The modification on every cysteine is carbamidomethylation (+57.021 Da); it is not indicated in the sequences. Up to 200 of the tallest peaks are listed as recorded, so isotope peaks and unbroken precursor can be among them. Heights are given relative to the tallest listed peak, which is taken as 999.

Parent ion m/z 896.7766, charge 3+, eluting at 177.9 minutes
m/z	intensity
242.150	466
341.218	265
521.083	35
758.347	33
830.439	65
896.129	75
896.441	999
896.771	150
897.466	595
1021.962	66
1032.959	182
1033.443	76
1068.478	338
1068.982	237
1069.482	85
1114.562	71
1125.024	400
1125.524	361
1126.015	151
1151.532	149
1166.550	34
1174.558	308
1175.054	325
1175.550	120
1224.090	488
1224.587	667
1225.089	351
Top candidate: IQVVLASDLYEERLEGDEPEPMR
Certainty: 90%
Calculated monoisotopic mass: 2687.3112 Da; Matched intensity: 67%; Protein: ADP-sugar pyrophosphorylase (nudE, Q88R74); Taxon: Pseudomonas putida; Observed mass: 2687.308 Da; Order taken from the database: I1-Q2, S7-D17, E18-R23
Assignments:
1224.587	y(21)^2+i
1224.090	y(21)^2
242.150	b(2)
1125.024	y(19)^2
1125.524	y(19)^2+i
1225.089	y(21)^2+2i
1068.478	y(18)^2
1175.054	y(20)^2+i
1174.558	y(20)^2
341.218	b(3)
1068.982	y(18)^2+i
1032.959	y(17)^2
896.771	p^3
1175.550	y(20)^2+2i
1069.482	y(18)^2+2i
758.347	y(6)

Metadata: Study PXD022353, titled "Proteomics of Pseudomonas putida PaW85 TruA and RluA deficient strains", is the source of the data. The origin of the sample is Pseudomonas putida KT2440. Sample details: strain: PaW85 (KT2440 isogenic); material: whole cells; genotype: truA deletion; medium: M9 glucose + casamino acids; time: mid-log phase. Digestion protease: trypsin. Spectra were acquired on LTQ Orbitrap XL.